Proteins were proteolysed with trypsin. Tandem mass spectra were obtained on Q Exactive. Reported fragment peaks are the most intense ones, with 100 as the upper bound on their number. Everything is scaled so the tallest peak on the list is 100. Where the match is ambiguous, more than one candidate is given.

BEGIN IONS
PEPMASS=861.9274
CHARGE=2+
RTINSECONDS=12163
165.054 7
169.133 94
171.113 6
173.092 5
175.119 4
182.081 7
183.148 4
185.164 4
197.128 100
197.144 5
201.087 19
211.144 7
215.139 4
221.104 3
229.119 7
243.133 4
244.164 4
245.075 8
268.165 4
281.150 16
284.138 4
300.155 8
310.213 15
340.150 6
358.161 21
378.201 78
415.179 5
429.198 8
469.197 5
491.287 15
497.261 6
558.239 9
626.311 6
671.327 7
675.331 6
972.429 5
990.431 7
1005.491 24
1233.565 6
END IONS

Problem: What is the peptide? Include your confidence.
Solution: AELDELFDGIELPVY
Confidence: very strong, 99%

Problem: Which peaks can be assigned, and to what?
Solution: y1 = 182.081 | y2 = 281.150 | y3 = 378.201 | y4 = 491.287 | b2 = 201.087 | b4 = 429.198 | b5 = 558.239 | b6 = 671.327 | b9 = 990.431 | b9-H2O = 972.429 | a2 = 173.092 | int GIE = 300.155 | int LPV = 310.213 | int ELD-H2O = 340.150 | int ELD = 358.161 | int DGIE = 415.179

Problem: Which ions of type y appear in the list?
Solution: y1, y2, y3 and y4.

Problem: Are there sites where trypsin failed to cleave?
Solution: No.

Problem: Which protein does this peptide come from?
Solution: Transcriptional regulator CysB (cysB, G3XCU6), residues 310 to 324.

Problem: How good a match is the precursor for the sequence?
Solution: theoretical_mz=861.9273; error=+0.2 ppm.